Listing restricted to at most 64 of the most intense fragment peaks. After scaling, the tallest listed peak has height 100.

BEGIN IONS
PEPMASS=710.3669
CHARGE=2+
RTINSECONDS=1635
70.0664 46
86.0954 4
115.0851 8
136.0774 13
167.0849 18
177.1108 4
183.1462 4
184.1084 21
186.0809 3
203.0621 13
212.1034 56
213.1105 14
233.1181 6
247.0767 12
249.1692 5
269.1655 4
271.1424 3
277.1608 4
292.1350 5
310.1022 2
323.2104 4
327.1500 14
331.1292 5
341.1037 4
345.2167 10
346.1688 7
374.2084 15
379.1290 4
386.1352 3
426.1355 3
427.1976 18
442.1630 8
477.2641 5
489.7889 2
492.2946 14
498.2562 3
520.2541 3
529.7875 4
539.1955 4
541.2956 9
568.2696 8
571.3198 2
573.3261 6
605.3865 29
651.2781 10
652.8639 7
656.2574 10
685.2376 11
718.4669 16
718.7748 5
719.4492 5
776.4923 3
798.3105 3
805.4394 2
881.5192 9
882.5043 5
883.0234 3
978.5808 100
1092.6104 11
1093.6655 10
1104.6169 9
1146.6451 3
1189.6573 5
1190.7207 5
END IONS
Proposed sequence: DDPNPYLLFGIR, 99%
Calculated mass: 1418.7194 Da
Intensity explained: 63%
Bond coverage: 9 of 11
From protein: Multiple inositol polyphosphate phosphatase 1 (100578307, A0A7M7G9X0)
Species: Apis mellifera
Precursor neutral mass: 1418.719 Da
Peaks accounted for:
| m/z | ion |
|---|---|
| 345.2167 | y3 |
| 492.2946 | y4 |
| 605.3865 | y5 |
| 718.4669 | y6 |
| 881.5192 | y7 |
| 978.5808 | y8 |
| 489.7889 | y8++ |
| 1092.6104 | y9 |
| 1189.6573 | y10 |
| 652.8639 | y11++ |
| 442.1630 | b4 |
| 539.1955 | b5 |
| 310.1022 | b3-H2O |
| 685.2376 | b6-NH3 |
| 798.3105 | b7-NH3 |
| 203.0621 | a2 |
| 184.1084 | int. PN-CO |
| 212.1034 | int. PN |
| 374.2084 | int. PYL |
| 70.0664 | imm(P) |
| 86.0954 | imm(L/I) |
| 136.0774 | imm(Y) |
| 213.1105 | int. PN isotope |

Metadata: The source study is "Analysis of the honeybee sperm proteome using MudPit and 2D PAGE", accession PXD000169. Organism: Apis mellifera. Digestion of the proteins employed trypsin.